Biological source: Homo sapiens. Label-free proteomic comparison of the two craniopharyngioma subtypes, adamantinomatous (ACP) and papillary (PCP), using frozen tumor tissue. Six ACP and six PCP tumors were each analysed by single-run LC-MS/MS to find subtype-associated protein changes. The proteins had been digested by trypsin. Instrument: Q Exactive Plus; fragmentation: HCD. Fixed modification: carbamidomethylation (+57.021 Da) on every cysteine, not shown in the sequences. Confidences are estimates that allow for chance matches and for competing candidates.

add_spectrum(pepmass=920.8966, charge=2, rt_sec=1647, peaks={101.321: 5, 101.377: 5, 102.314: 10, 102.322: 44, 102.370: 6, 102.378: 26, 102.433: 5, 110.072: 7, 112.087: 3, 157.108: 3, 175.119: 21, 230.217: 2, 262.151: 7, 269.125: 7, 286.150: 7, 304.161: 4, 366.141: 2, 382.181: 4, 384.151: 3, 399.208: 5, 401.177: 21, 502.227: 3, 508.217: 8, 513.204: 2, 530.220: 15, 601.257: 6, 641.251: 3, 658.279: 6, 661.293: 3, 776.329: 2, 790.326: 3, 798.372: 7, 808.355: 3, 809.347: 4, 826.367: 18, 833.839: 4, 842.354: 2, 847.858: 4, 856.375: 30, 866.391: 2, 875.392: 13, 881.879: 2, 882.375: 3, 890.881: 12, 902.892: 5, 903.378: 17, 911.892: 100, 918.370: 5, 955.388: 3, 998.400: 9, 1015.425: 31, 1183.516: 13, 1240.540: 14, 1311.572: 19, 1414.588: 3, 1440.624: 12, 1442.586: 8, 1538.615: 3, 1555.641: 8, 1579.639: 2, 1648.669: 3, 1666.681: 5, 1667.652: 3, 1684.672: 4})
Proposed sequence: ERDEAGPAPPCMMHSR
Confidence in the match: 99%
PTMs: only the fixed ones
Precursor mass error: -1.5 ppm
Intensity explained: 71%
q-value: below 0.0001
Protein match: Tubulointerstitial nephritis antigen-like (TINAGL1, Q9GZM7)
Order taken from the database: P7-A8, P10-C11
Explained peaks: imm(H) = 110.072; imm(R-NH3) = 112.087; y1-H2O = 157.108; y1 = 175.119; y2 = 262.151; b2-NH3 = 269.125; b2 = 286.150; y3-NH3 = 382.181; b3-NH3 = 384.151; y3 = 399.208; b3 = 401.177; b10-NH3++ = 502.227; y8++ = 508.217; b4 = 530.220; b5 = 601.257; b6-NH3 = 641.251; b6 = 658.279; y5 = 661.293; b14++ = 790.326; a8 = 798.372; b8-H2O = 808.355; b8-NH3 = 809.347; b8 = 826.367; b15++ = 833.839; y15-NH3++ = 847.858; y15++ = 856.375; parent-H2O++ = 911.892; y7 = 918.370; y8-NH3 = 998.400; y8 = 1015.425; y10 = 1183.516; y11 = 1240.540; y12 = 1311.572; a13 = 1414.588; y13 = 1440.624; b13 = 1442.586; y14-NH3 = 1538.615; y14 = 1555.641; b14 = 1579.639; b15-H2O = 1648.669; b15 = 1666.681